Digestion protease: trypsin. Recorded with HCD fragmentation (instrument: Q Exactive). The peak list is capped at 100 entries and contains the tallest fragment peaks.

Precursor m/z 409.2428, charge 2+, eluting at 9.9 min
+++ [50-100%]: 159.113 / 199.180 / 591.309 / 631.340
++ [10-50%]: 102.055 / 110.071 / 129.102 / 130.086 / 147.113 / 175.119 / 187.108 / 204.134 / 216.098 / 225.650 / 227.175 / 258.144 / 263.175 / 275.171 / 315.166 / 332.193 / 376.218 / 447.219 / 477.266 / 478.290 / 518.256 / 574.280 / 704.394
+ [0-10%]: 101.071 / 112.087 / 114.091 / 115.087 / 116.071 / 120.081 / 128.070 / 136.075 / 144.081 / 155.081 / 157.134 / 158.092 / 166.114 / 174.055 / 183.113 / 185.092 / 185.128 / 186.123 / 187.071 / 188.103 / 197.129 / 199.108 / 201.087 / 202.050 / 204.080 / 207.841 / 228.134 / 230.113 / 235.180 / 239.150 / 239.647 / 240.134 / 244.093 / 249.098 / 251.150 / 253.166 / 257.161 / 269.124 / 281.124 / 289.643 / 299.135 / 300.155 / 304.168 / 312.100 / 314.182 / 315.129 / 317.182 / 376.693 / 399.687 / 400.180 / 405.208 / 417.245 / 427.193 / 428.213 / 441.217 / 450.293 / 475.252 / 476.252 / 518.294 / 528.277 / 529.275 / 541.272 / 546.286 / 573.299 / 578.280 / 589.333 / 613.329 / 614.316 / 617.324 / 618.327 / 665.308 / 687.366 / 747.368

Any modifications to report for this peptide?
No, none to report.

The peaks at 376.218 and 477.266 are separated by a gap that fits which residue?
That is a gap of 101.048, so it matches threonine (T) (residue mass 101.048).

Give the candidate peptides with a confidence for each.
{"LLNTTQK": "99%"}

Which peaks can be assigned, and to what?
101.071: Q immonium, 129.102: y1-H2O, 130.086: y1-NH3, 147.113: y1, 199.180: a2, 227.175: b2, 257.161: y2-H2O, 258.144: y2-NH3, 275.171: y2, 376.218: y3, 477.266: y4, 573.299: y5-H2O, 574.280: y5-NH3, 591.309: y5, 687.366: y6-NH3, 704.394: y6

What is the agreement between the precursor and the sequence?
The calculated m/z equals 409.2425; accordingly, the error equals +0.6 ppm.

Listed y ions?
y1, y2, y3, y4, y5 and y6.

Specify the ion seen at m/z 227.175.
m/z 227.175 is b2: the first 2 residues (LL), charge 1+.

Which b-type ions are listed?
b2.